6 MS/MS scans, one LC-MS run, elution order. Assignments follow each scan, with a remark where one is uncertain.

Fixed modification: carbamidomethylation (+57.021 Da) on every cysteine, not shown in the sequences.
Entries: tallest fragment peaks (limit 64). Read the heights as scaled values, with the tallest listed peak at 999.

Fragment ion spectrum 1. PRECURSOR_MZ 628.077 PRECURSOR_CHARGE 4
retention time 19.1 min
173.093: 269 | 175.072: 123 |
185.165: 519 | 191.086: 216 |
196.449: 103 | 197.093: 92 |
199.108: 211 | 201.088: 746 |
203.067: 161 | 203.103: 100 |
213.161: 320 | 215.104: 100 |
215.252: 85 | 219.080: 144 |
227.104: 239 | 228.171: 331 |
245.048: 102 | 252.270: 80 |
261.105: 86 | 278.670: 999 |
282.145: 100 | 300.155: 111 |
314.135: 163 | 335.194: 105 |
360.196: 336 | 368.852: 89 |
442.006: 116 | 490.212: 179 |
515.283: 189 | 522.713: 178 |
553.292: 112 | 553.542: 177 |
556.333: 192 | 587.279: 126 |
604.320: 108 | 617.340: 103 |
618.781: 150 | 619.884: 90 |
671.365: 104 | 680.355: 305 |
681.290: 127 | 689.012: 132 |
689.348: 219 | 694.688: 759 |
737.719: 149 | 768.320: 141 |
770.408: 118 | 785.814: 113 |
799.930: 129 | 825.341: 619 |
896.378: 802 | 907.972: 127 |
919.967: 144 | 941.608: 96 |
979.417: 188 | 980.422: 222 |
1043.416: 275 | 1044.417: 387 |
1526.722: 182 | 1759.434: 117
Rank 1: AEVKPESQTTTQRPQR[+0.9840]DQRPR (0.40); alternatively AEVKPESQTTTQRPQ[+0.9840]RDQRPR (0.05); alternatively AEVKPESQTTTQ[+0.9840]RPQRDQRPR (0.05)
The peaks do not settle the modification site.
Assigned peaks, assuming the first:
173.093: 269 [a2+] | 175.072: 123 [unassigned] |
185.165: 519 [unassigned] | 191.086: 216 [unassigned] |
196.449: 103 [unassigned] | 197.093: 92 [unassigned] |
199.108: 211 [unassigned] | 201.088: 746 [b2+] |
203.067: 161 [unassigned] | 203.103: 100 [unassigned] |
213.161: 320 [unassigned] | 215.104: 100 [unassigned] |
215.252: 85 [unassigned] | 219.080: 144 [unassigned] |
227.104: 239 [unassigned] | 228.171: 331 [unassigned] |
245.048: 102 [unassigned] | 252.270: 80 [unassigned] |
261.105: 86 [unassigned] | 278.670: 999 [y4++] |
282.145: 100 [b3-H2O+] | 300.155: 111 [b3+] |
314.135: 163 [int(PES)] | 335.194: 105 [unassigned] |
360.196: 336 [unassigned] | 368.852: 89 [unassigned] |
442.006: 116 [unassigned] | 490.212: 179 [unassigned] |
515.283: 189 [unassigned] | 522.713: 178 [unassigned] |
553.292: 112 [y18++++] | 553.542: 177 [y18++++ M+1] |
556.333: 192 [y4+] | 587.279: 126 [unassigned] |
604.320: 108 [unassigned] | 617.340: 103 [unassigned] |
618.781: 150 [unassigned] | 619.884: 90 [unassigned] |
671.365: 104 [y5+] | 680.355: 305 [unassigned] |
681.290: 127 [unassigned] | 689.012: 132 [unassigned] |
689.348: 219 [unassigned] | 694.688: 759 [b18+++] |
737.719: 149 [unassigned] | 768.320: 141 [unassigned] |
770.408: 118 [y12++] | 785.814: 113 [unassigned] |
799.930: 129 [unassigned] | 825.341: 619 [unassigned] |
896.378: 802 [unassigned] | 907.972: 127 [unassigned] |
919.967: 144 [b16++] | 941.608: 96 [unassigned] |
979.417: 188 [unassigned] | 980.422: 222 [unassigned] |
1043.416: 275 [unassigned] | 1044.417: 387 [unassigned] |
1526.722: 182 [unassigned] | 1759.434: 117 [unassigned]

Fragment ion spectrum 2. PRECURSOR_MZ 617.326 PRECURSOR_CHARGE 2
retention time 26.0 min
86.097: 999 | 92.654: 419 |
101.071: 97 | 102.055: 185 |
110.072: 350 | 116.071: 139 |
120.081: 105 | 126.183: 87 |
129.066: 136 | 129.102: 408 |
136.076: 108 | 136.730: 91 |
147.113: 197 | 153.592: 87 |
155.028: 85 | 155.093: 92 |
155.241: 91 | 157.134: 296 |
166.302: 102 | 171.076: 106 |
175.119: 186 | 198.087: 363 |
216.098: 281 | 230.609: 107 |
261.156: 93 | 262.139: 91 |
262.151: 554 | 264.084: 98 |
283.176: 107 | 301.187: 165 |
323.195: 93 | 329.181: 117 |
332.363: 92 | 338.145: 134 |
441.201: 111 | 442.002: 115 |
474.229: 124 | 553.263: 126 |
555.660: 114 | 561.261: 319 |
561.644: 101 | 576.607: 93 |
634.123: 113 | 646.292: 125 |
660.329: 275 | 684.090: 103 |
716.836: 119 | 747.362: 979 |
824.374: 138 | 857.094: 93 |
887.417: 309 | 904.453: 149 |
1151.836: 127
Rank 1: GSAIRSVSPDSR via the M+2 peak (0.99)
Matched intensity: 42%; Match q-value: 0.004
Assigned peaks:
86.097: 999 [immonium L/I] | 92.654: 419 [unassigned] |
101.071: 97 [unassigned] | 102.055: 185 [unassigned] |
110.072: 350 [unassigned] | 116.071: 139 [unassigned] |
120.081: 105 [unassigned] | 126.183: 87 [unassigned] |
129.066: 136 [unassigned] | 129.102: 408 [unassigned] |
136.076: 108 [unassigned] | 136.730: 91 [unassigned] |
147.113: 197 [unassigned] | 153.592: 87 [unassigned] |
155.028: 85 [unassigned] | 155.093: 92 [unassigned] |
155.241: 91 [unassigned] | 157.134: 296 [unassigned] |
166.302: 102 [unassigned] | 171.076: 106 [unassigned] |
175.119: 186 [y1+] | 198.087: 363 [b3-H2O+] |
216.098: 281 [b3+] | 230.609: 107 [unassigned] |
261.156: 93 [unassigned] | 262.139: 91 [unassigned] |
262.151: 554 [y2+] | 264.084: 98 [unassigned] |
283.176: 107 [unassigned] | 301.187: 165 [a4+] |
323.195: 93 [unassigned] | 329.181: 117 [b4+] |
332.363: 92 [unassigned] | 338.145: 134 [unassigned] |
441.201: 111 [unassigned] | 442.002: 115 [unassigned] |
474.229: 124 [y4+] | 553.263: 126 [unassigned] |
555.660: 114 [unassigned] | 561.261: 319 [y5+] |
561.644: 101 [unassigned] | 576.607: 93 [unassigned] |
634.123: 113 [unassigned] | 646.292: 125 [unassigned] |
660.329: 275 [y6+] | 684.090: 103 [unassigned] |
716.836: 119 [unassigned] | 747.362: 979 [y7+] |
824.374: 138 [unassigned] | 857.094: 93 [unassigned] |
887.417: 309 [unassigned] | 904.453: 149 [unassigned] |
1151.836: 127 [unassigned]

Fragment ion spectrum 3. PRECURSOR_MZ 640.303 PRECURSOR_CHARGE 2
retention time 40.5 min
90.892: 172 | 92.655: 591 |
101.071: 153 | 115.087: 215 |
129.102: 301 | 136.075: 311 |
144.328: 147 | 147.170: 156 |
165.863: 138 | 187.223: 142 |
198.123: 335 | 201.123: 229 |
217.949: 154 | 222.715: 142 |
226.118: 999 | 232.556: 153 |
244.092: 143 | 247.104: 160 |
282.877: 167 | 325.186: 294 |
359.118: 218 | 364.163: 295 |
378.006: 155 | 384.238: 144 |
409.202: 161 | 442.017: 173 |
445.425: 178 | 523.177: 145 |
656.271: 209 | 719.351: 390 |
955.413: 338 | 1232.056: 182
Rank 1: PQVIADYECGK (0.70)
Assigned peaks:
90.892: 172 [unassigned] | 92.655: 591 [unassigned] |
101.071: 153 [immonium Q] | 115.087: 215 [unassigned] |
129.102: 301 [y1-H2O+] | 136.075: 311 [immonium Y] |
144.328: 147 [unassigned] | 147.170: 156 [unassigned] |
165.863: 138 [unassigned] | 187.223: 142 [unassigned] |
198.123: 335 [a2+] | 201.123: 229 [unassigned] |
217.949: 154 [unassigned] | 222.715: 142 [unassigned] |
226.118: 999 [b2+] | 232.556: 153 [unassigned] |
244.092: 143 [unassigned] | 247.104: 160 [unassigned] |
282.877: 167 [unassigned] | 325.186: 294 [b3+] |
359.118: 218 [unassigned] | 364.163: 295 [y3+] |
378.006: 155 [unassigned] | 384.238: 144 [unassigned] |
409.202: 161 [unassigned] | 442.017: 173 [unassigned] |
445.425: 178 [unassigned] | 523.177: 145 [unassigned] |
656.271: 209 [y5+] | 719.351: 390 [unassigned] |
955.413: 338 [y8+] | 1232.056: 182 [unassigned]

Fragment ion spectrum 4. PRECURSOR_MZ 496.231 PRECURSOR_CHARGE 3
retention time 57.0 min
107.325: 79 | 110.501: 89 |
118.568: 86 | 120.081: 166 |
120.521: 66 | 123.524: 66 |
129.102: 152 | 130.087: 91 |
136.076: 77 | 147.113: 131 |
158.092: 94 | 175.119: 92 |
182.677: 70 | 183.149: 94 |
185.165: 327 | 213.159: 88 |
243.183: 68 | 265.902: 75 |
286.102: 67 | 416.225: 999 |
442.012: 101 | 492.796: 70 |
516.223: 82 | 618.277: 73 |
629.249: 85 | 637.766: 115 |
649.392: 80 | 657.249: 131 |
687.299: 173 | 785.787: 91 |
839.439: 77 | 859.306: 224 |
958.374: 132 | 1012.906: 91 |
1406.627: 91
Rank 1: IVQDYLDSDPSGR and a sodium ion in place of a proton (+21.982 Da), position not fixed by the fragments (0.90)
Assigned peaks:
107.325: 79 [unassigned] | 110.501: 89 [unassigned] |
118.568: 86 [unassigned] | 120.081: 166 [unassigned] |
120.521: 66 [unassigned] | 123.524: 66 [unassigned] |
129.102: 152 [unassigned] | 130.087: 91 [unassigned] |
136.076: 77 [immonium Y] | 147.113: 131 [unassigned] |
158.092: 94 [y1-NH3+] | 175.119: 92 [y1+] |
182.677: 70 [unassigned] | 183.149: 94 [unassigned] |
185.165: 327 [a2+] | 213.159: 88 [b2+] |
243.183: 68 [unassigned] | 265.902: 75 [unassigned] |
286.102: 67 [unassigned] | 416.225: 999 [y4+] |
442.012: 101 [unassigned] | 492.796: 70 [unassigned] |
516.223: 82 [y9++] | 618.277: 73 [y6+] |
629.249: 85 [y11-NH3++] | 637.766: 115 [y11++] |
649.392: 80 [unassigned] | 657.249: 131 [unassigned] |
687.299: 173 [y12++] | 785.787: 91 [unassigned] |
839.439: 77 [unassigned] | 859.306: 224 [unassigned] |
958.374: 132 [unassigned] | 1012.906: 91 [unassigned] |
1406.627: 91 [unassigned]

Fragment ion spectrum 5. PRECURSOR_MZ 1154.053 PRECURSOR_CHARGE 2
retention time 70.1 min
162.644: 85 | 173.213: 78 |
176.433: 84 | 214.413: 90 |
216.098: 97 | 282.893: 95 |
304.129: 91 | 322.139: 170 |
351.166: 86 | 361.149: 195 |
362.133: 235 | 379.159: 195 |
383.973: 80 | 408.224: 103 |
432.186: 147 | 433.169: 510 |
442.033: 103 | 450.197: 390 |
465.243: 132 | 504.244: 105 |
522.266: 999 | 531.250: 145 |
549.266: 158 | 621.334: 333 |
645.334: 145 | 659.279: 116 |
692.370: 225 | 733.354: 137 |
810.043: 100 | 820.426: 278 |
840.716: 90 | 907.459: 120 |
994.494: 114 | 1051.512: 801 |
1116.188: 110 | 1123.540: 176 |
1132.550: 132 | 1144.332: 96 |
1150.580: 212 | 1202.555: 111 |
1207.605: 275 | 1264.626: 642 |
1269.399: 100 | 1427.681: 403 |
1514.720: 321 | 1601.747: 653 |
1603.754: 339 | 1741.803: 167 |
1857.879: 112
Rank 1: QSYAVRSSYGGVGSSGAAVGGGGFK via the M+1 peak (0.90)
Matched intensity: 75%; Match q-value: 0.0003
Assigned peaks:
162.644: 85 [unassigned] | 173.213: 78 [unassigned] |
176.433: 84 [unassigned] | 214.413: 90 [unassigned] |
216.098: 97 [b2+] | 282.893: 95 [unassigned] |
304.129: 91 [int(SYA-H2O)] | 322.139: 170 [int(SYA)] |
351.166: 86 [a3+] | 361.149: 195 [b3-H2O+] |
362.133: 235 [b3-NH3+] | 379.159: 195 [b3+] |
383.973: 80 [unassigned] | 408.224: 103 [y4+] |
432.186: 147 [b4-H2O+] | 433.169: 510 [b4-NH3+] |
442.033: 103 [unassigned] | 450.197: 390 [b4+] |
465.243: 132 [y5+] | 504.244: 105 [unassigned] |
522.266: 999 [y6+] | 531.250: 145 [b5-H2O+] |
549.266: 158 [b5+] | 621.334: 333 [y7+] |
645.334: 145 [unassigned] | 659.279: 116 [unassigned] |
692.370: 225 [y8+] | 733.354: 137 [unassigned] |
810.043: 100 [unassigned] | 820.426: 278 [y10+] |
840.716: 90 [unassigned] | 907.459: 120 [y11+] |
994.494: 114 [y12+] | 1051.512: 801 [y13+] |
1116.188: 110 [unassigned] | 1123.540: 176 [unassigned] |
1132.550: 132 [unassigned] | 1144.332: 96 [unassigned] |
1150.580: 212 [y14+] | 1202.555: 111 [unassigned] |
1207.605: 275 [y15+] | 1264.626: 642 [y16+] |
1269.399: 100 [unassigned] | 1427.681: 403 [y17+] |
1514.720: 321 [y18+] | 1601.747: 653 [y19+] |
1603.754: 339 [unassigned] | 1741.803: 167 [unassigned] |
1857.879: 112 [unassigned]

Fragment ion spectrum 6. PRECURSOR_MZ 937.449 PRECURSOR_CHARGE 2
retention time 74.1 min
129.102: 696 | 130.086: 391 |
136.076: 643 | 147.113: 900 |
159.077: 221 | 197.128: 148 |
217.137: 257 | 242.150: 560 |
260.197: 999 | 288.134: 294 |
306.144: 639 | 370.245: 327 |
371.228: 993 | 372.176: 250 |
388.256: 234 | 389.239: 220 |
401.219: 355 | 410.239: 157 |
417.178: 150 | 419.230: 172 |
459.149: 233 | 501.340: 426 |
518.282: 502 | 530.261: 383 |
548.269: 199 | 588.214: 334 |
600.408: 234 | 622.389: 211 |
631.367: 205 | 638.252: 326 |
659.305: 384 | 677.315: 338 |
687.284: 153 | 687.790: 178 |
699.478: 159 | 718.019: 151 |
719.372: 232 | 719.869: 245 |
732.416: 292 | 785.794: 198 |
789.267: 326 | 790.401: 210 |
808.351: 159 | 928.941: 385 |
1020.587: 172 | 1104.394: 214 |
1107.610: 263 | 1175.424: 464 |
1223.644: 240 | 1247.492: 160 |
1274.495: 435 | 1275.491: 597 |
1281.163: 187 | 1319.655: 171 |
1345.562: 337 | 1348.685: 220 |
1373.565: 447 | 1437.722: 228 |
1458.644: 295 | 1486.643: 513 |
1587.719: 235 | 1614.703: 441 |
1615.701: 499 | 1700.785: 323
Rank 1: unassigned

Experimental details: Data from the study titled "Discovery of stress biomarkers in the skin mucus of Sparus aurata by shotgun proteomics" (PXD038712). Material from Sparus aurata was analysed. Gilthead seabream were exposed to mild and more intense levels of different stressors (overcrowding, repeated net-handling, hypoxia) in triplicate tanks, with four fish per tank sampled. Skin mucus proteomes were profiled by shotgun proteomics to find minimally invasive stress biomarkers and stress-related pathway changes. The sample: material: skin mucus; treatment: hypoxia. Cleavage enzyme: trypsin. Instrument: Q Exactive.